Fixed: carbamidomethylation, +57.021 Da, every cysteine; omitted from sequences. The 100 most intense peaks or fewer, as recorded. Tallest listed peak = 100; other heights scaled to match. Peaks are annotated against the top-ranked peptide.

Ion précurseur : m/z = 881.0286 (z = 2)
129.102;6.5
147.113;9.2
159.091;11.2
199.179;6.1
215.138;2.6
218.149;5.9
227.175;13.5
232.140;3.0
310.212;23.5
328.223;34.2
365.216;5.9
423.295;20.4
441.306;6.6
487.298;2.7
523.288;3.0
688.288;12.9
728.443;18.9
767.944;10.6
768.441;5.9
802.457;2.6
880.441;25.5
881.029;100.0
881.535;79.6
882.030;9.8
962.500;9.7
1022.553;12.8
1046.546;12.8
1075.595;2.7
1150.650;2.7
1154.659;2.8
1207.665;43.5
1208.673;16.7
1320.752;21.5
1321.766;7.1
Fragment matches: 147.113 -> y1, 218.149 -> y2, 365.216 -> y3, 523.288 -> y5, 1022.553 -> y10, 1150.650 -> y11, 1207.665 -> y12, 1320.752 -> y13, 767.944 -> y15²⁺, 227.175 -> b2, 328.223 -> b3, 441.306 -> b4, 129.102 -> y1-H2O, 310.212 -> b3-H2O, 423.295 -> b4-H2O, 199.179 -> a2, 881.029 -> precursor²⁺, 215.138 -> internal-LT, 768.441 -> y15²⁺ isotope, 881.535 -> precursor²⁺ isotope, 882.030 -> precursor²⁺ 2nd isotope, 1208.673 -> y12 isotope, 1321.766 -> y13 isotope
Assignment: LLTILGKDASLLSAFAK
Confidence in the match: 99%
PTMs: none
Elemental formula: C82H141N19O23
Monoisotopic mass: 1760.0448 Da
Intensity explained: 81%
Bonds covered: 10 of 16
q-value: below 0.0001
Protein: Cell division protein FtsZ (ftsZ, Q59692)
Measured neutral mass: 1760.043 Da
Stretches of unproven order: D8-L12, S13-A14

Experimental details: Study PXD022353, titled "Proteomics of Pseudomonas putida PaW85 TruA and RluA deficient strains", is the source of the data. Material from Pseudomonas putida KT2440 was analysed. Experimental condition: strain: PaW85 (KT2440 isogenic); material: whole cells; genotype: truA deletion; medium: M9 glucose + casamino acids; time: mid-log phase. Peptides were generated by digestion with trypsin. These spectra were measured on LTQ Orbitrap XL.